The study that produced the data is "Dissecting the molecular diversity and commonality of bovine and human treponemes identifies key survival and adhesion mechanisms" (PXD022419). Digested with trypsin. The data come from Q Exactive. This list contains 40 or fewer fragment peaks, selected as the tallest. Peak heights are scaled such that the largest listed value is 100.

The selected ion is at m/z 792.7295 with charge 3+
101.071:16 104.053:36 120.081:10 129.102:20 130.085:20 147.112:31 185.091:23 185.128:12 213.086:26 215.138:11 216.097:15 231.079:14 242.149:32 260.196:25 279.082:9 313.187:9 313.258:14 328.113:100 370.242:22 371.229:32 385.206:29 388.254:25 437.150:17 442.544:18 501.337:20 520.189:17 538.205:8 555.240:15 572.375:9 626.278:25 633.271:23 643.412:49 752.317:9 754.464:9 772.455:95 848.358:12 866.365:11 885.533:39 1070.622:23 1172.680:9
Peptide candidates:
#1 ASMM[Oxidation]TITNPDDLNAIEAALQLK	low, 60%
#2 ASM[Oxidation]MTITNPDDLNAIEAALQLK	low, 40%
The doubt is over which residue is modified.
From protein: Electron transfer flavoprotein alpha/beta-subunit N-terminal domain-containing protein (HMPREF9195_00089, A0AA87NU80)
Residues: 28-49
Observed mass: 2375.167 Da
Peak labels, taking the likeliest candidate: y1 = 147.11; y2 = 260.20; y3 = 388.25; y4 = 501.34; y5 = 572.38; y6 = 643.41; y7 = 772.46; y8 = 885.53; y10 = 1070.62; b4 = 437.15; b8 = 866.37; y1-H2O = 129.10; y1-NH3 = 130.09; y3-H2O = 370.24; y3-NH3 = 371.23; b5-H2O = 520.19; b6-H2O = 633.27; b8-H2O = 848.36; int(PD-CO) = 185.09; int(AI) = 185.13; int(PD) = 213.09; int(TI) = 215.14; int(TN) = 216.10; int(LQ) = 242.15; int(MM[Oxidation]) = 279.08; int(ALQ) = 313.19; int(PDD) = 328.11; int(AIEA) = 385.21; int(PDDLN) = 555.24; int(PDDLNA) = 626.28; imm Q = 101.07; imm M = 104.05